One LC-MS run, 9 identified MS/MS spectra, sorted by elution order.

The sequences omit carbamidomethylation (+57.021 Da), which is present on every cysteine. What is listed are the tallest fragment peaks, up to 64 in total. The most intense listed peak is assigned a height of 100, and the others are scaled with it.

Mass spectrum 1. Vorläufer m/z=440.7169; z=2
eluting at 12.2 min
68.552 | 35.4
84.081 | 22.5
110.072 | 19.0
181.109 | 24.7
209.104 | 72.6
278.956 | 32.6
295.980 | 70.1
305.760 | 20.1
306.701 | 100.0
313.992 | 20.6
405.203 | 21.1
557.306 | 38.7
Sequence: AHDPSTPR (prob. 90%)
Species: Pseudomonas aeruginosa
Labelled peaks:
68.552 | 35.4 <?>
84.081 | 22.5 <?>
110.072 | 19.0 <immonium H>
181.109 | 24.7 <a2>
209.104 | 72.6 <b2>
278.956 | 32.6 <?>
295.980 | 70.1 <?>
305.760 | 20.1 <?>
306.701 | 100.0 <?>
313.992 | 20.6 <?>
405.203 | 21.1 <y7^2>
557.306 | 38.7 <y5>

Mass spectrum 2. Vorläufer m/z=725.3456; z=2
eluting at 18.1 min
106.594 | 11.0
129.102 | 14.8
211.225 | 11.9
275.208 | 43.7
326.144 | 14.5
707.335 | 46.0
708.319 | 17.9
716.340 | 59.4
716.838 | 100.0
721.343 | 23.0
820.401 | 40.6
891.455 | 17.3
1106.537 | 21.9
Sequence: QSQNTAVDESDKK (prob. 90%)
Species: Pseudomonas aeruginosa
Labelled peaks:
106.594 | 11.0 <?>
129.102 | 14.8 <y1-H2O>
211.225 | 11.9 <?>
275.208 | 43.7 <y2>
326.144 | 14.5 <b3-H2O>
707.335 | 46.0 <?>
708.319 | 17.9 <?>
716.340 | 59.4 <parent-H2O^2>
716.838 | 100.0 <parent-NH3^2>
721.343 | 23.0 <y6>
820.401 | 40.6 <y7>
891.455 | 17.3 <y8>
1106.537 | 21.9 <y10>

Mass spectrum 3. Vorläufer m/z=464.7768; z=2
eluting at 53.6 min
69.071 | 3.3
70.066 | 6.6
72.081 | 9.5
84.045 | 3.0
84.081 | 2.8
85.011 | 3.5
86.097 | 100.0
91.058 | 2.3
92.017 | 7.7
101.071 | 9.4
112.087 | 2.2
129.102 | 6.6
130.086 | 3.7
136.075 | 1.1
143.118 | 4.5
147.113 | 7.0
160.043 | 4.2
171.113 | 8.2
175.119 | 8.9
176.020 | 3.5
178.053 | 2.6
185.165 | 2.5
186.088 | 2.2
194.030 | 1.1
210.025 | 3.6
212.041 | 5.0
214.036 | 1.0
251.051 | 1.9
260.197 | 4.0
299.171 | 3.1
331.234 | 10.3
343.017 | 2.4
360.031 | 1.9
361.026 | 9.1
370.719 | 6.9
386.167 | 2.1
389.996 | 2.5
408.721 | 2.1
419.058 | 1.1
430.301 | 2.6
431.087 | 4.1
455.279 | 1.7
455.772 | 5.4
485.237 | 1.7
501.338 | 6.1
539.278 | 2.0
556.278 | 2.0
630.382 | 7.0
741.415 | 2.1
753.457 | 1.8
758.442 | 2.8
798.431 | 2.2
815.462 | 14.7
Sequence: IGQEAVALK (prob. 99%)
Species: Pseudomonas aeruginosa
Labelled peaks:
69.071 | 3.3 <?>
70.066 | 6.6 <?>
72.081 | 9.5 <immonium V>
84.045 | 3.0 <immonium E-H2O>
84.081 | 2.8 <immonium K-NH3>
85.011 | 3.5 <?>
86.097 | 100.0 <immonium L/I>
91.058 | 2.3 <?>
92.017 | 7.7 <?>
101.071 | 9.4 <immonium Q>
112.087 | 2.2 <?>
129.102 | 6.6 <y1-H2O>
130.086 | 3.7 <y1-NH3>
136.075 | 1.1 <?>
143.118 | 4.5 <a2>
147.113 | 7.0 <y1>
160.043 | 4.2 <?>
171.113 | 8.2 <b2>
175.119 | 8.9 <?>
176.020 | 3.5 <?>
178.053 | 2.6 <?>
185.165 | 2.5 <?>
186.088 | 2.2 <int GQ>
194.030 | 1.1 <?>
210.025 | 3.6 <?>
212.041 | 5.0 <?>
214.036 | 1.0 <?>
251.051 | 1.9 <?>
260.197 | 4.0 <y2>
299.171 | 3.1 <b3>
331.234 | 10.3 <y3>
343.017 | 2.4 <?>
360.031 | 1.9 <?>
361.026 | 9.1 <?>
370.719 | 6.9 <y7-H2O^2>
386.167 | 2.1 <int GQEA>
389.996 | 2.5 <?>
408.721 | 2.1 <?>
419.058 | 1.1 <?>
430.301 | 2.6 <y4>
431.087 | 4.1 <?>
455.279 | 1.7 <?>
455.772 | 5.4 <parent-H2O^2>
485.237 | 1.7 <?>
501.338 | 6.1 <y5>
539.278 | 2.0 <?>
556.278 | 2.0 <?>
630.382 | 7.0 <y6>
741.415 | 2.1 <y7-NH3>
753.457 | 1.8 <?>
758.442 | 2.8 <y7>
798.431 | 2.2 <y8-NH3>
815.462 | 14.7 <y8>

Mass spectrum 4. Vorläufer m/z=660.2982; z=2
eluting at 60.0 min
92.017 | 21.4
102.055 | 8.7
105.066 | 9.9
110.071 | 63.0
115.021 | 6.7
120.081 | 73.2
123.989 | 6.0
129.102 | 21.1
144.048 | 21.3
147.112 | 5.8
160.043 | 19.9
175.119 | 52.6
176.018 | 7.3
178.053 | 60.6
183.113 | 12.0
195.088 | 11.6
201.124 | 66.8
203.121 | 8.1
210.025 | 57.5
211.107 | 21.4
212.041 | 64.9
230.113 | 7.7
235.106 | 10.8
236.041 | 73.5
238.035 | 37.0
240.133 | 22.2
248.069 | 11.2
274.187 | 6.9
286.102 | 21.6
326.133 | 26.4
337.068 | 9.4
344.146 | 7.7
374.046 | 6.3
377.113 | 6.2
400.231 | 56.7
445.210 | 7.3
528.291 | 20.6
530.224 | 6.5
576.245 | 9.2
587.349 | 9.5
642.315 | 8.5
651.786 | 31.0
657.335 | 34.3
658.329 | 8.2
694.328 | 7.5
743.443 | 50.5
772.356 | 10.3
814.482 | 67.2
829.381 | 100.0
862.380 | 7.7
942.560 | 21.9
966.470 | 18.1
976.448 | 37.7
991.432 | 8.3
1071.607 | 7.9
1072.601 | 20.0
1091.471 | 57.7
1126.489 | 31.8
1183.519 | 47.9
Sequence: EVDFGDEQPQR (prob. 99%)
Species: Pseudomonas aeruginosa
Labelled peaks:
92.017 | 21.4 <?>
102.055 | 8.7 <a1>
105.066 | 9.9 <?>
110.071 | 63.0 <?>
115.021 | 6.7 <?>
120.081 | 73.2 <immonium F>
123.989 | 6.0 <?>
129.102 | 21.1 <?>
144.048 | 21.3 <?>
147.112 | 5.8 <?>
160.043 | 19.9 <?>
175.119 | 52.6 <y1>
176.018 | 7.3 <?>
178.053 | 60.6 <?>
183.113 | 12.0 <?>
195.088 | 11.6 <?>
201.124 | 66.8 <a2>
203.121 | 8.1 <?>
210.025 | 57.5 <?>
211.107 | 21.4 <b2-H2O>
212.041 | 64.9 <?>
230.113 | 7.7 <?>
235.106 | 10.8 <?>
236.041 | 73.5 <?>
238.035 | 37.0 <?>
240.133 | 22.2 <?>
248.069 | 11.2 <?>
274.187 | 6.9 <?>
286.102 | 21.6 <?>
326.133 | 26.4 <b3-H2O>
337.068 | 9.4 <?>
344.146 | 7.7 <b3>
374.046 | 6.3 <?>
377.113 | 6.2 <?>
400.231 | 56.7 <y3>
445.210 | 7.3 <?>
528.291 | 20.6 <y4>
530.224 | 6.5 <b5-H2O>
576.245 | 9.2 <?>
587.349 | 9.5 <?>
642.315 | 8.5 <?>
651.786 | 31.0 <parent-NH3^2>
657.335 | 34.3 <y5>
658.329 | 8.2 <?>
694.328 | 7.5 <?>
743.443 | 50.5 <?>
772.356 | 10.3 <y6>
814.482 | 67.2 <?>
829.381 | 100.0 <y7>
862.380 | 7.7 <?>
942.560 | 21.9 <?>
966.470 | 18.1 <?>
976.448 | 37.7 <y8>
991.432 | 8.3 <?>
1071.607 | 7.9 <?>
1072.601 | 20.0 <?>
1091.471 | 57.7 <y9>
1126.489 | 31.8 <?>
1183.519 | 47.9 <?>

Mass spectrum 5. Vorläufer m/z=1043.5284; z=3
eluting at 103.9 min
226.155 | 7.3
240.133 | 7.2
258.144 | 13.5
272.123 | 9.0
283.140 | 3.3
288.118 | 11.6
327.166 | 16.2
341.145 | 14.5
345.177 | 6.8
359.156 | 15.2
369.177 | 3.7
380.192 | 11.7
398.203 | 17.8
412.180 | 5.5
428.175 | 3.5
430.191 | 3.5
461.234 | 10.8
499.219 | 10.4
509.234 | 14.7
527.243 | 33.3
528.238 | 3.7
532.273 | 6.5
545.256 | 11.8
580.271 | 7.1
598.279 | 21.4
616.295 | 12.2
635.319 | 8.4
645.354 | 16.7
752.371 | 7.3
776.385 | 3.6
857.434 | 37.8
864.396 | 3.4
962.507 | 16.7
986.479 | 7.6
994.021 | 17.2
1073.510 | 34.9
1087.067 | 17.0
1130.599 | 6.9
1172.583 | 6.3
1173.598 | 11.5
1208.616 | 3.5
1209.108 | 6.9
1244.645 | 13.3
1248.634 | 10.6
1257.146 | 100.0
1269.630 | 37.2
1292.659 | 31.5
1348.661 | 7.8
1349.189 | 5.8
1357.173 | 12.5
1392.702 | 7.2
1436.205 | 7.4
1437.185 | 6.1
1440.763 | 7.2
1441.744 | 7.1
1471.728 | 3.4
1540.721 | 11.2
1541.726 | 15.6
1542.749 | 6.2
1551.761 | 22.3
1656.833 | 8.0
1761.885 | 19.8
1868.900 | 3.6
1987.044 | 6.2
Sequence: SVASAEAPAGDWPKPLPANPVSEPDLANAEK (prob. 99%)
Species: Pseudomonas aeruginosa
Labelled peaks:
226.155 | 7.3 <int PK>
240.133 | 7.2 <b3-H2O>
258.144 | 13.5 <b3>
272.123 | 9.0 <int AEA>
283.140 | 3.3 <int PAN>
288.118 | 11.6 <int SAE>
327.166 | 16.2 <b4-H2O>
341.145 | 14.5 <int PAGD>
345.177 | 6.8 <b4>
359.156 | 15.2 <int ASAE>
369.177 | 3.7 <int AEAP>
380.192 | 11.7 <int PANP>
398.203 | 17.8 <b5-H2O>
412.180 | 5.5 <?>
428.175 | 3.5 <?>
430.191 | 3.5 <?>
461.234 | 10.8 <y4>
499.219 | 10.4 <?>
509.234 | 14.7 <?>
527.243 | 33.3 <b6-H2O>
528.238 | 3.7 <?>
532.273 | 6.5 <y5>
545.256 | 11.8 <b6>
580.271 | 7.1 <?>
598.279 | 21.4 <b7-H2O>
616.295 | 12.2 <b7>
635.319 | 8.4 <y12^2>
645.354 | 16.7 <y6>
752.371 | 7.3 <?>
776.385 | 3.6 <y15^2>
857.434 | 37.8 <y8>
864.396 | 3.4 <?>
962.507 | 16.7 <?>
986.479 | 7.6 <y9>
994.021 | 17.2 <y19^2>
1073.510 | 34.9 <y10>
1087.067 | 17.0 <y20^2>
1130.599 | 6.9 <?>
1172.583 | 6.3 <y11>
1173.598 | 11.5 <?>
1208.616 | 3.5 <y23^2>
1209.108 | 6.9 <y23^2+i>
1244.645 | 13.3 <?>
1248.634 | 10.6 <y24-NH3^2>
1257.146 | 100.0 <y24^2>
1269.630 | 37.2 <y12>
1292.659 | 31.5 <y25^2>
1348.661 | 7.8 <y26-NH3^2>
1349.189 | 5.8 <?>
1357.173 | 12.5 <y26^2>
1392.702 | 7.2 <y27^2>
1436.205 | 7.4 <y28^2>
1437.185 | 6.1 <?>
1440.763 | 7.2 <?>
1441.744 | 7.1 <?>
1471.728 | 3.4 <y29^2>
1540.721 | 11.2 <?>
1541.726 | 15.6 <?>
1542.749 | 6.2 <?>
1551.761 | 22.3 <y15>
1656.833 | 8.0 <b17-H2O>
1761.885 | 19.8 <y17>
1868.900 | 3.6 <?>
1987.044 | 6.2 <y19>

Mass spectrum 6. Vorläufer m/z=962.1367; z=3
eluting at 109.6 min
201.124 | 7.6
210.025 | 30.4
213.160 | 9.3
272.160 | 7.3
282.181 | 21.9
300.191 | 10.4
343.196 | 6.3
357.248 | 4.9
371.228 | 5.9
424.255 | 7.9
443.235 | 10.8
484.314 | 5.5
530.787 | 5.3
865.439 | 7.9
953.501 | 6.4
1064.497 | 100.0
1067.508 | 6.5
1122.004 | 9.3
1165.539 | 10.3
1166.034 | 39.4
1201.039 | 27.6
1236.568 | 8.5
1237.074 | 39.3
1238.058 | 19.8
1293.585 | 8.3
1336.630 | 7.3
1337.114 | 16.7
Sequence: VLSLAASDPSAAAQLSYGDSDRQFGAMR (prob. 90%)
Species: Pseudomonas aeruginosa
Labelled peaks:
201.124 | 7.6 <int LS>
210.025 | 30.4 <?>
213.160 | 9.3 <b2>
272.160 | 7.3 <int SLA>
282.181 | 21.9 <b3-H2O>
300.191 | 10.4 <b3>
343.196 | 6.3 <int SLAA>
357.248 | 4.9 <?>
371.228 | 5.9 <?>
424.255 | 7.9 <?>
443.235 | 10.8 <?>
484.314 | 5.5 <b5>
530.787 | 5.3 <?>
865.439 | 7.9 <y7>
953.501 | 6.4 <?>
1064.497 | 100.0 <y20^2>
1067.508 | 6.5 <y9>
1122.004 | 9.3 <y21^2>
1165.539 | 10.3 <y22^2>
1166.034 | 39.4 <?>
1201.039 | 27.6 <y23^2>
1236.568 | 8.5 <y24^2>
1237.074 | 39.3 <?>
1238.058 | 19.8 <?>
1293.585 | 8.3 <?>
1336.630 | 7.3 <y26^2>
1337.114 | 16.7 <?>

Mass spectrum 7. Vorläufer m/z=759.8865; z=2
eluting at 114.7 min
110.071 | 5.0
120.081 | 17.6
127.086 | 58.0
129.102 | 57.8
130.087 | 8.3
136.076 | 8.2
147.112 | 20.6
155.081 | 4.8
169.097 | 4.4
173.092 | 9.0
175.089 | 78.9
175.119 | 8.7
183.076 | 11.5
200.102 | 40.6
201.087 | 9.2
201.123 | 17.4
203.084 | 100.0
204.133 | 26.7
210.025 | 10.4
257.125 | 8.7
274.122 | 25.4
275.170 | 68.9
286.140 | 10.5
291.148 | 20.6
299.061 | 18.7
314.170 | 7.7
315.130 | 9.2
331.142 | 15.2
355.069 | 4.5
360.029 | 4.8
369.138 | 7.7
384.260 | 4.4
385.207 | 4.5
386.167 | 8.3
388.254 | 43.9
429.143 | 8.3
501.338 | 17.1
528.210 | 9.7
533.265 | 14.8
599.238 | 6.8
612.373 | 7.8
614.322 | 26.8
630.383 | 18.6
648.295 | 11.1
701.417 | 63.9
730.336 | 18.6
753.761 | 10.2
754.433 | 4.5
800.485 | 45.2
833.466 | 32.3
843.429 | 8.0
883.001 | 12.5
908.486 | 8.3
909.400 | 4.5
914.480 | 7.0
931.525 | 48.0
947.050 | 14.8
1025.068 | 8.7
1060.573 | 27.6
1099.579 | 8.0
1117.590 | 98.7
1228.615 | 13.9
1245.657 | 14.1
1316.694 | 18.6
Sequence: AMAQGEMVAELIAGK (prob. 99%)
Species: Pseudomonas aeruginosa
Labelled peaks:
110.071 | 5.0 <?>
120.081 | 17.6 <?>
127.086 | 58.0 <?>
129.102 | 57.8 <y1-H2O>
130.087 | 8.3 <y1-NH3>
136.076 | 8.2 <?>
147.112 | 20.6 <y1>
155.081 | 4.8 <?>
169.097 | 4.4 <?>
173.092 | 9.0 <int AE-CO>
175.089 | 78.9 <a2>
175.119 | 8.7 <?>
183.076 | 11.5 <int AE-H2O>
200.102 | 40.6 <int AQ>
201.087 | 9.2 <int AE>
201.123 | 17.4 <?>
203.084 | 100.0 <b2>
204.133 | 26.7 <y2>
210.025 | 10.4 <?>
257.125 | 8.7 <int AQG>
274.122 | 25.4 <b3>
275.170 | 68.9 <y3>
286.140 | 10.5 <?>
291.148 | 20.6 <?>
299.061 | 18.7 <?>
314.170 | 7.7 <int AEL>
315.130 | 9.2 <int QGE>
331.142 | 15.2 <int MAQ>
355.069 | 4.5 <?>
360.029 | 4.8 <?>
369.138 | 7.7 <?>
384.260 | 4.4 <?>
385.207 | 4.5 <?>
386.167 | 8.3 <int AQGE>
388.254 | 43.9 <y4>
429.143 | 8.3 <?>
501.338 | 17.1 <y5>
528.210 | 9.7 <?>
533.265 | 14.8 <?>
599.238 | 6.8 <?>
612.373 | 7.8 <y6-H2O>
614.322 | 26.8 <y12-H2O^2>
630.383 | 18.6 <y6>
648.295 | 11.1 <?>
701.417 | 63.9 <y7>
730.336 | 18.6 <?>
753.761 | 10.2 <?>
754.433 | 4.5 <?>
800.485 | 45.2 <y8>
833.466 | 32.3 <?>
843.429 | 8.0 <?>
883.001 | 12.5 <?>
908.486 | 8.3 <?>
909.400 | 4.5 <?>
914.480 | 7.0 <?>
931.525 | 48.0 <y9>
947.050 | 14.8 <?>
1025.068 | 8.7 <?>
1060.573 | 27.6 <y10>
1099.579 | 8.0 <y11-H2O>
1117.590 | 98.7 <y11>
1228.615 | 13.9 <y12-NH3>
1245.657 | 14.1 <y12>
1316.694 | 18.6 <y13>

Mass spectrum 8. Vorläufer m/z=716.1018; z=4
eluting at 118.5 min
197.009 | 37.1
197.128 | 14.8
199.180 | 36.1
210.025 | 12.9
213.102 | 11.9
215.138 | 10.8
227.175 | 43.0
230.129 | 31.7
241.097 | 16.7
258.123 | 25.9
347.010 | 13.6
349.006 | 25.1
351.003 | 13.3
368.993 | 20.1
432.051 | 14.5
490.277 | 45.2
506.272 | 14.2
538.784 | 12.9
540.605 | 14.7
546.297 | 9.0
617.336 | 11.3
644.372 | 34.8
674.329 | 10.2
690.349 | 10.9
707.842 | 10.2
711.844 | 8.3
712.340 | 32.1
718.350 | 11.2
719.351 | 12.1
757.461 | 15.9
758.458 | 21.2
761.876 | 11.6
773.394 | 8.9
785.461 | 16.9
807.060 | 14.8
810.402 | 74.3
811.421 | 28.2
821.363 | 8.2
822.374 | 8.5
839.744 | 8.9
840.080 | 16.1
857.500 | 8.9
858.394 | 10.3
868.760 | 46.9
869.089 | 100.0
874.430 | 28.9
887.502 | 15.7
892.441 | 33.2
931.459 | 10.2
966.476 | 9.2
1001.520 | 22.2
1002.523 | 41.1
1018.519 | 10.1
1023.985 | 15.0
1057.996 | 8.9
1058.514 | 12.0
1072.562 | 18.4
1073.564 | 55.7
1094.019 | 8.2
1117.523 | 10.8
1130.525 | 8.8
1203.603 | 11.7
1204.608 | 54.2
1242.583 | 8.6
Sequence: WASVTRDPSNGAPVMTDRFPADFAPR (prob. 90%)
Species: Pseudomonas aeruginosa
Labelled peaks:
197.009 | 37.1 <?>
197.128 | 14.8 <?>
199.180 | 36.1 <?>
210.025 | 12.9 <?>
213.102 | 11.9 <?>
215.138 | 10.8 <?>
227.175 | 43.0 <?>
230.129 | 31.7 <a2>
241.097 | 16.7 <?>
258.123 | 25.9 <b2>
347.010 | 13.6 <?>
349.006 | 25.1 <?>
351.003 | 13.3 <?>
368.993 | 20.1 <?>
432.051 | 14.5 <?>
490.277 | 45.2 <y4>
506.272 | 14.2 <?>
538.784 | 12.9 <y9^2>
540.605 | 14.7 <y14^3>
546.297 | 9.0 <?>
617.336 | 11.3 <?>
644.372 | 34.8 <?>
674.329 | 10.2 <?>
690.349 | 10.9 <?>
707.842 | 10.2 <?>
711.844 | 8.3 <parent-NH3^4>
712.340 | 32.1 <y12^2>
718.350 | 11.2 <?>
719.351 | 12.1 <?>
757.461 | 15.9 <?>
758.458 | 21.2 <?>
761.876 | 11.6 <y13^2>
773.394 | 8.9 <y7>
785.461 | 16.9 <?>
807.060 | 14.8 <?>
810.402 | 74.3 <y14^2>
811.421 | 28.2 <?>
821.363 | 8.2 <?>
822.374 | 8.5 <?>
839.744 | 8.9 <y23^3>
840.080 | 16.1 <y23^3+i>
857.500 | 8.9 <?>
858.394 | 10.3 <?>
868.760 | 46.9 <y24^3>
869.089 | 100.0 <y24^3+i>
874.430 | 28.9 <y16^2>
887.502 | 15.7 <?>
892.441 | 33.2 <y25^3>
931.459 | 10.2 <y17^2>
966.476 | 9.2 <?>
1001.520 | 22.2 <?>
1002.523 | 41.1 <?>
1018.519 | 10.1 <?>
1023.985 | 15.0 <?>
1057.996 | 8.9 <?>
1058.514 | 12.0 <?>
1072.562 | 18.4 <?>
1073.564 | 55.7 <?>
1094.019 | 8.2 <?>
1117.523 | 10.8 <?>
1130.525 | 8.8 <?>
1203.603 | 11.7 <?>
1204.608 | 54.2 <?>
1242.583 | 8.6 <b12>

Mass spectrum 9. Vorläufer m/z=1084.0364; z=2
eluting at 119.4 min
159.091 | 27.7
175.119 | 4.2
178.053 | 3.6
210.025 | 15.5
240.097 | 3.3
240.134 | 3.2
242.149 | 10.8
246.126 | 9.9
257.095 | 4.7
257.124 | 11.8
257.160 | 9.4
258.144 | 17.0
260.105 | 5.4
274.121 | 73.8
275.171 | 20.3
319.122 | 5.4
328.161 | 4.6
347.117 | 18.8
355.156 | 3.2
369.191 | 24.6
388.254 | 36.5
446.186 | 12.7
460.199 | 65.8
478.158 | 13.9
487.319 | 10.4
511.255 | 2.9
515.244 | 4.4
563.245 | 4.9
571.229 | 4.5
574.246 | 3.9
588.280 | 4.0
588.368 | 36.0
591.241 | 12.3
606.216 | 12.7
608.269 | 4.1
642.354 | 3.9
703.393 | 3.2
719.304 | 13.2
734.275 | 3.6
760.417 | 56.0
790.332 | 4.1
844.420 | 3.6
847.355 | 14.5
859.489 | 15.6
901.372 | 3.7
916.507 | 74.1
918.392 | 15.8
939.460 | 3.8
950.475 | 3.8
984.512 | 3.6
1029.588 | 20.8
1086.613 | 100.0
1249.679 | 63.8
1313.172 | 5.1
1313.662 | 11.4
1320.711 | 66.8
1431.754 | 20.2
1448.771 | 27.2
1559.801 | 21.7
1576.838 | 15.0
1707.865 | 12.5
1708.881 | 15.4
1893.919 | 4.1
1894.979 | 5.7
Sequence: LCWMQQAYGLGVGDTVLQK (prob. 99%)
Species: Pseudomonas aeruginosa
Labelled peaks:
159.091 | 27.7 <immonium W>
175.119 | 4.2 <?>
178.053 | 3.6 <?>
210.025 | 15.5 <?>
240.097 | 3.3 <?>
240.134 | 3.2 <?>
242.149 | 10.8 <int LQ>
246.126 | 9.9 <a2>
257.095 | 4.7 <?>
257.124 | 11.8 <int QQ>
257.160 | 9.4 <y2-H2O>
258.144 | 17.0 <y2-NH3>
260.105 | 5.4 <int MQ>
274.121 | 73.8 <b2>
275.171 | 20.3 <y2>
319.122 | 5.4 <int CW-CO>
328.161 | 4.6 <int QQA>
347.117 | 18.8 <int CW>
355.156 | 3.2 <?>
369.191 | 24.6 <?>
388.254 | 36.5 <y3>
446.186 | 12.7 <int WMQ>
460.199 | 65.8 <b3>
478.158 | 13.9 <int CWM>
487.319 | 10.4 <y4>
511.255 | 2.9 <?>
515.244 | 4.4 <?>
563.245 | 4.9 <a4>
571.229 | 4.5 <?>
574.246 | 3.9 <int WMQQ>
588.280 | 4.0 <?>
588.368 | 36.0 <y5>
591.241 | 12.3 <b4>
606.216 | 12.7 <int CWMQ>
608.269 | 4.1 <?>
642.354 | 3.9 <?>
703.393 | 3.2 <y6>
719.304 | 13.2 <b5>
734.275 | 3.6 <?>
760.417 | 56.0 <y7>
790.332 | 4.1 <?>
844.420 | 3.6 <?>
847.355 | 14.5 <b6>
859.489 | 15.6 <y8>
901.372 | 3.7 <b7-NH3>
916.507 | 74.1 <y9>
918.392 | 15.8 <b7>
939.460 | 3.8 <?>
950.475 | 3.8 <?>
984.512 | 3.6 <?>
1029.588 | 20.8 <y10>
1086.613 | 100.0 <y11>
1249.679 | 63.8 <y12>
1313.172 | 5.1 <?>
1313.662 | 11.4 <?>
1320.711 | 66.8 <y13>
1431.754 | 20.2 <y14-NH3>
1448.771 | 27.2 <y14>
1559.801 | 21.7 <y15-NH3>
1576.838 | 15.0 <y15>
1707.865 | 12.5 <y16>
1708.881 | 15.4 <y16+i>
1893.919 | 4.1 <?>
1894.979 | 5.7 <?>

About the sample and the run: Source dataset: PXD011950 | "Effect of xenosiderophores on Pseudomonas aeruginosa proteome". The sample under study is from Pseudomonas aeruginosa PAO1. The study asks how Pseudomonas aeruginosa changes its proteome when it senses siderophores made by other microbes (xenosiderophores). PAO1 was grown under iron starvation with or without different xenosiderophores, and cell lysates were analysed by shotgun proteomics in biological triplicates. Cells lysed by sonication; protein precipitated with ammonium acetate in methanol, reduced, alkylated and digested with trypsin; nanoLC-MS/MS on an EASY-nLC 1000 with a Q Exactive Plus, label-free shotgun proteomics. Sample conditions: strain: PAO1; material: cell lysate; medium: iron-starvation medium. The protease used was trypsin.